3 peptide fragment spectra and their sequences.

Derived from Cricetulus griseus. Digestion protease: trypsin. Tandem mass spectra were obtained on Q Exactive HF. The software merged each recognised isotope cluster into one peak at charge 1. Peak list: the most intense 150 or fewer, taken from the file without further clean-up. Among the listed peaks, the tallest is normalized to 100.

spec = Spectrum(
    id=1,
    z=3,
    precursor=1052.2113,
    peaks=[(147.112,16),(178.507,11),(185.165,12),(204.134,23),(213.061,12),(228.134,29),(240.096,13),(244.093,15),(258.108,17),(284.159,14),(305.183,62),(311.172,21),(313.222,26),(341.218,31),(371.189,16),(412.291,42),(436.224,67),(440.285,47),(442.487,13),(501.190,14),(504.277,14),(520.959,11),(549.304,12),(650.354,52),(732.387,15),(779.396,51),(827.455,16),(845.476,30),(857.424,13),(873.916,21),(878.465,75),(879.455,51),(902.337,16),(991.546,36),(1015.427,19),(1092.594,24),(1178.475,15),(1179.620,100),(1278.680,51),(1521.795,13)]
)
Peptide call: GLGLVYELGSEQDQQELVSTLVETLM[+15.9949]TGK with an M+1 precursor
How sure: probable
Alternative assignments: -
Calculated monoisotopic mass: 3152.5799 Da
Backbone bonds with an ion: 9 of 28
Stretches of unproven order: G1-G3, Y6-E7, G9-T20, L21-M26
Peak annotations: 147.11 = y_1 | 204.13 = y_2 | 305.18 = y_3 | 504.28 = y_9++ | 228.13 = b_3 | 341.22 = b_4 | 440.29 = b_5 | 732.39 = b_7 | 845.48 = b_8 | 827.46 = b_8-H2O | 313.22 = a_4 | 412.29 = a_5 | 371.19 = internal-QEL | 501.19 = internal-EQDQ

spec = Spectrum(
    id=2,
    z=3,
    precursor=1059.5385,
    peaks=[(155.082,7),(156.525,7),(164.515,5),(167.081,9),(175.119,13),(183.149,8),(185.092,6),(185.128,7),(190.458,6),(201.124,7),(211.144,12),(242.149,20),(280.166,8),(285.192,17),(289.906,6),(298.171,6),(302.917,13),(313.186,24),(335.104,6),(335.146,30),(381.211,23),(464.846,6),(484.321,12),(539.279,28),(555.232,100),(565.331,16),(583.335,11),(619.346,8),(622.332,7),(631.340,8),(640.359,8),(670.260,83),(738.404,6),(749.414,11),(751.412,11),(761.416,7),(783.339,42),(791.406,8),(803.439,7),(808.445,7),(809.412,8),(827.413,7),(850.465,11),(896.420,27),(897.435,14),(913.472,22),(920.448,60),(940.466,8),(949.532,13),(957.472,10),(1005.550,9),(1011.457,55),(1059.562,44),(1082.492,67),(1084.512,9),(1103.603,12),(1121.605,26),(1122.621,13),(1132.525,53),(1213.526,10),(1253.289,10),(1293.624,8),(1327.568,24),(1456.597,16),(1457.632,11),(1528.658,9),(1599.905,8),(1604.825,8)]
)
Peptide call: IAGAPEPLTVTAP[+15.9949]SLTIAENMADLIDGYC[+57.0215]R with an M+1 precursor
How sure: probable
Alternative assignments: -
Calculated monoisotopic mass: 3174.5577 Da
Backbone bonds with an ion: 19 of 29
Stretches of unproven order: I1-A2, P5-E6, P7-L8, T11-A12, P13-A18, G27-Y28
Peak annotations: 175.12 = y_1 | 335.15 = y_2 | 555.23 = y_4 | 670.26 = y_5 | 783.34 = y_6 | 896.42 = y_7 | 1011.46 = y_8 | 1082.49 = y_9 | 1213.53 = y_10 | 1327.57 = y_11 | 1456.60 = y_12 | 185.13 = b_2 | 242.15 = b_3 | 313.19 = b_4 | 539.28 = b_6 | 749.41 = b_8 | 850.47 = b_9 | 949.53 = b_10 | 1121.61 = b_12 | 1103.60 = b_12-H2O | 285.19 = a_4 | 183.15 = internal-PL-CO | 185.09 = internal-AP[+15.9949] | 201.12 = internal-TV | 211.14 = internal-PL

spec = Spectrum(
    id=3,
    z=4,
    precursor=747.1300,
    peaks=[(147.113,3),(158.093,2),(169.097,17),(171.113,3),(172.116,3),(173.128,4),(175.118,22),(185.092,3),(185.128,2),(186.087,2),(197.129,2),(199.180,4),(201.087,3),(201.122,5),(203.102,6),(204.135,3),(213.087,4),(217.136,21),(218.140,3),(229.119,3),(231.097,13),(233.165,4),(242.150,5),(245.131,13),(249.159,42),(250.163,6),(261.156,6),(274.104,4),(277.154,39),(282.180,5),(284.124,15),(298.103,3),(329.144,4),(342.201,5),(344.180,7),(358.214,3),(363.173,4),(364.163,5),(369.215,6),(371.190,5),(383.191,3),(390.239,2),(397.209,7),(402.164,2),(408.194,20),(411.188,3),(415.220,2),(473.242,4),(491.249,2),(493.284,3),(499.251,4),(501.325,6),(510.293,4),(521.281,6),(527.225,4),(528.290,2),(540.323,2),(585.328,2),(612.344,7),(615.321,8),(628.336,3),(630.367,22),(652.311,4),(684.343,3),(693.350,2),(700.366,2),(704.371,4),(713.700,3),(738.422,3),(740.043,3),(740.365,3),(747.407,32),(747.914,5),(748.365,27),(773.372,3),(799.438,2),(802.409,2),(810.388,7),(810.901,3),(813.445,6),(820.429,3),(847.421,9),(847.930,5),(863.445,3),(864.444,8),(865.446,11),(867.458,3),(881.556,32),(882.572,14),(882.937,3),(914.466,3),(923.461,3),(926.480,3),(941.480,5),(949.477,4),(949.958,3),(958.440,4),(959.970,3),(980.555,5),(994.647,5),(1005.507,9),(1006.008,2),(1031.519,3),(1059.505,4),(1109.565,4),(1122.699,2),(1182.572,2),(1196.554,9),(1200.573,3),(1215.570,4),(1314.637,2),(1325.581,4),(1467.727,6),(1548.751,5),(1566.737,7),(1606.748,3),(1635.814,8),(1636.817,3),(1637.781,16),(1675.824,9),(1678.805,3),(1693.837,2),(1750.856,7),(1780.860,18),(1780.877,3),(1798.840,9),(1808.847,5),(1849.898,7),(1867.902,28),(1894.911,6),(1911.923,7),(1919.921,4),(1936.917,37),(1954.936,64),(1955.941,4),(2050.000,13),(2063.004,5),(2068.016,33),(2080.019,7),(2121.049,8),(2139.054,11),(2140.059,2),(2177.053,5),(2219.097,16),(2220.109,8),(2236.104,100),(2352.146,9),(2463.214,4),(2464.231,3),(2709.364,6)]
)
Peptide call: YIMILDPAISSSGPAGSYRPYDEGLRR with an M+1 precursor
How sure: confident
Alternative assignments: -
Calculated monoisotopic mass: 2983.4862 Da
Backbone bonds with an ion: 14 of 26
Stretches of unproven order: Y1-I2, L5-D6, G13-R19, P20-D22, G24-R26
Peak annotations: 175.12 = y_1 | 501.33 = y_4 | 630.37 = y_5 | 1005.51 = y_8 | 1693.84 = y_15 | 847.42 = y_15++ | 1780.88 = y_16 | 1867.90 = y_17 | 1954.94 = y_18 | 652.31 = y_18+++ | 2068.02 = y_19 | 2139.05 = y_20 | 2236.10 = y_21 | 277.15 = b_2 | 408.19 = b_3 | 521.28 = b_4 | 158.09 = y_1-NH3 | 1675.82 = y_15-H2O | 1849.90 = y_17-H2O | 1936.92 = y_18-H2O | 2050.00 = y_19-H2O | 2121.05 = y_20-H2O | 2219.10 = y_21-NH3 | 249.16 = a_2 | 493.28 = a_4 | 169.10 = internal-PA | 171.11 = internal-GL | 173.13 = internal-IS-CO | 185.09 = internal-DP-CO | 185.13 = internal-AI | 201.12 = internal-IS | 213.09 = internal-DP | 217.14 = internal-IM-CO | 229.12 = internal-LD | 245.13 = internal-IM | 282.18 = internal-PAI | 284.12 = internal-DPA | 329.14 = internal-SSGP | 342.20 = internal-ILD | 358.21 = internal-IMI | 369.22 = internal-PAIS | 397.21 = internal-LDPA | 473.24 = internal-MILD | 218.14 = internal-IM-CO 13C | 250.16 = a_2 13C | 847.93 = y_15++ 13C | 1955.94 = y_18 13C | 2140.06 = y_20 13C | 2220.11 = y_21-NH3 13C